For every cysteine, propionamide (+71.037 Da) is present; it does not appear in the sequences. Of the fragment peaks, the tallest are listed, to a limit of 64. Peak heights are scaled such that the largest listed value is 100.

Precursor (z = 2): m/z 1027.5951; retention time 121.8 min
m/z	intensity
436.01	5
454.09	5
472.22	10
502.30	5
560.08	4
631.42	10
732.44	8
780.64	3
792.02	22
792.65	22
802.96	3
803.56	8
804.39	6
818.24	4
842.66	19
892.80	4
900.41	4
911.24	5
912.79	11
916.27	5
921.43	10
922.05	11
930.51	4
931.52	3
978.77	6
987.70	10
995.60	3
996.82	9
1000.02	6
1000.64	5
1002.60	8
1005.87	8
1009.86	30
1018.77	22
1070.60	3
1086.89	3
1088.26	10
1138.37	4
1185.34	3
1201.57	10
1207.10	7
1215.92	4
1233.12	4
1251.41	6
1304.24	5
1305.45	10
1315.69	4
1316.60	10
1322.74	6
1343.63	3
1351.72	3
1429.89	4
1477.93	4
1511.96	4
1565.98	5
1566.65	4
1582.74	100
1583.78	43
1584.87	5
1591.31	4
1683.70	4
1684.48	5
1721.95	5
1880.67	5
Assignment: VIGTTPGLNLTAIATALNVSK
Match probability: 0.99
Other candidates: none in contention
Formula: C91H160N24O29; Calculated monoisotopic mass: 2053.1783 Da; Error: -1.3 ppm; Cleavages seen: 10 of 20; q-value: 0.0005; Measured neutral mass: 2053.176 Da; Order taken from the database: V1-I2, G3-T4, P6-L8, L10-T11, A12-I13, A16-N18, V19-K21
Fragment annotation: 454.09 b5-H2O, 472.22 b5, 631.42 y6, 732.44 y7, 792.02 y16^2, 803.56 y8, 842.66 y17^2, 921.43 y19^2, 987.70 y10, 1018.77 precursor-H2O^2, 1070.60 y11-H2O, 1201.57 y12, 1315.69 y13, 1322.74 b14, 1477.93 b16-NH3, 1565.98 y16-NH3, 1582.74 y16, 1583.78 y16 13C, 1721.95 b18

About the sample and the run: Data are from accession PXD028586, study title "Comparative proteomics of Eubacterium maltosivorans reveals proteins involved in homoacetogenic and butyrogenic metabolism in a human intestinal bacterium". Material from Eubacterium maltosivorans was analysed. Sample conditions: material: cells; time: late exponential phase. The proteins had been digested by trypsin. Acquired on LTQ Orbitrap with CID. MS2 resolution: low (0.5 m/z tolerance).